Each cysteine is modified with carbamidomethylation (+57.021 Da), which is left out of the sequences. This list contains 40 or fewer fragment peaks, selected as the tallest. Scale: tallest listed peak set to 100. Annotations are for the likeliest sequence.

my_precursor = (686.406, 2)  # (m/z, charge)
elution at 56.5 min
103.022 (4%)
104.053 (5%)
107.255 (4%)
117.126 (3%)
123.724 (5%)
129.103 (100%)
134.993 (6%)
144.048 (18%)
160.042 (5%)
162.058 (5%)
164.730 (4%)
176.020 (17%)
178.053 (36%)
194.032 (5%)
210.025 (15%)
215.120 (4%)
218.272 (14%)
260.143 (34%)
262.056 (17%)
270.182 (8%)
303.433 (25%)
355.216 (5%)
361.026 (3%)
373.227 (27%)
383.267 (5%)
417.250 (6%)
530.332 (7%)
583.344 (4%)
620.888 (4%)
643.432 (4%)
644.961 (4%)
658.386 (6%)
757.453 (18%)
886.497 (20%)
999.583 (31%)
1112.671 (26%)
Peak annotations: y4 = 417.250, y5 = 530.332, y6 = 658.386, y7 = 757.453, y8 = 886.497, y9 = 999.583, y10 = 1112.671, y11++ = 620.888, b2 = 260.143, b3 = 373.227, y1-H2O = 129.103, b3-H2O = 355.216, Imm-M = 104.053
Proposed peptides:
1. MKILEVQLQAAK, probability 99%
Modifications: none
Elemental formula: C61H110N16O17S
Bonds covered: 8 of 11
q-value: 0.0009
Protein's organism: Drosophila virilis
Observed mass: 1370.797 Da

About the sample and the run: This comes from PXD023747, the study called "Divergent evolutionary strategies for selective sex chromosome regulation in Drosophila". The sample was obtained from Drosophila virilis. Experimental condition: treatment: FLAG-only control pull-down; extract: anti-FLAG affinity purification, on-bead tryptic digest. Protein digestion was performed with trypsin. MS2 spectra: HCD, acquired on Q Exactive HF.